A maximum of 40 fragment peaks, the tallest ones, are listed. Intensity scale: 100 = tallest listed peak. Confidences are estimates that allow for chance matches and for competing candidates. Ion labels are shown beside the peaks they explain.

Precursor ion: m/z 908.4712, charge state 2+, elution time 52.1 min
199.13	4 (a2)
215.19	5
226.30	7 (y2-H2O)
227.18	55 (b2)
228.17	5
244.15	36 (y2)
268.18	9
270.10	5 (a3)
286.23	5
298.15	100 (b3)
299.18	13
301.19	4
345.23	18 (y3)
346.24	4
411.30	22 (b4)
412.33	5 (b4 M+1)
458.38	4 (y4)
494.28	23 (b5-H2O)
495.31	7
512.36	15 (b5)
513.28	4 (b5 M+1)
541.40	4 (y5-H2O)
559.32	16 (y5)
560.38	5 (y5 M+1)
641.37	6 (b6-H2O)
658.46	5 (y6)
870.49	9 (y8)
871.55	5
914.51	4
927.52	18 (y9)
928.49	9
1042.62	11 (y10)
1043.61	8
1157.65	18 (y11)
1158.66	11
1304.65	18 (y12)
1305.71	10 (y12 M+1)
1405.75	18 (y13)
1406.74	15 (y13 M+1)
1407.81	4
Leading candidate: [Formyl]-VVALTFDDGPDVTLTPK [moderate, 80%]
Precursor neutral mass: 1814.928 Da

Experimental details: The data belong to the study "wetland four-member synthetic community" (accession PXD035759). Sample details: organism: Ruminiclostridium cellulolyticum + Desulfovibrio vulgaris + Methanospirillum hungatei + Methanosaeta concilii; strain: H10 + Hildenborough + JF-1 + GP6; material: cells (quad-culture cell pellet); medium: modified VM medium with 10 g/L cellulose. Enzyme: trypsin. Fragmentation: HCD; instrument: LTQ Orbitrap Elite. Fragment tolerance: 0.5 m/z.